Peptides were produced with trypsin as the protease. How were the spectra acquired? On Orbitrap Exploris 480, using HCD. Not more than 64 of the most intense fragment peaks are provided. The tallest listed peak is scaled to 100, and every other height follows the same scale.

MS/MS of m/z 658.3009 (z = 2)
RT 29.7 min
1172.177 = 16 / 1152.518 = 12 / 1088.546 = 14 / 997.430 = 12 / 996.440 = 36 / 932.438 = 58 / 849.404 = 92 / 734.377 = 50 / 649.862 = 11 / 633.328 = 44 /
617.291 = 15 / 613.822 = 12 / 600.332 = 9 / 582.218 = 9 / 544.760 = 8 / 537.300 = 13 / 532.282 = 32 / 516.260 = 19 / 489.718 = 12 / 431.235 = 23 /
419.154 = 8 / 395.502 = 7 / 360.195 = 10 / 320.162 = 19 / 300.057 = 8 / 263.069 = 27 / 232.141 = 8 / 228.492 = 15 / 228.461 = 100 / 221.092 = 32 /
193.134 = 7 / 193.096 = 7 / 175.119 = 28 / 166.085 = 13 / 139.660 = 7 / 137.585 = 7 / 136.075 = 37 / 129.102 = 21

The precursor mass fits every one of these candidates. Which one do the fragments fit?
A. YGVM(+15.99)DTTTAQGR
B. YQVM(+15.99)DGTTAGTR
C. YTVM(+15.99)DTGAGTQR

A - YGVM(+15.99)DTTTAQGR. Matched b and y ions per candidate: 13 for A, 2 for B and 3 for C.

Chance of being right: 99%
Labelled peaks: immonium Y at 136.075, y1+ at 175.119, a2+ at 193.096, b2+ at 221.092, y2+ at 232.141, int(M(+15.99)D) at 263.069, b3+ at 320.162, y3+ at 360.195, y4+ at 431.235, y9-H2O++ at 489.718, y5+ at 532.282, b5+ at 582.218, y6+ at 633.328, y7+ at 734.377, y8+ at 849.404, y9-CH4SO+ at 932.438, y9+ at 996.440, y11+ at 1152.518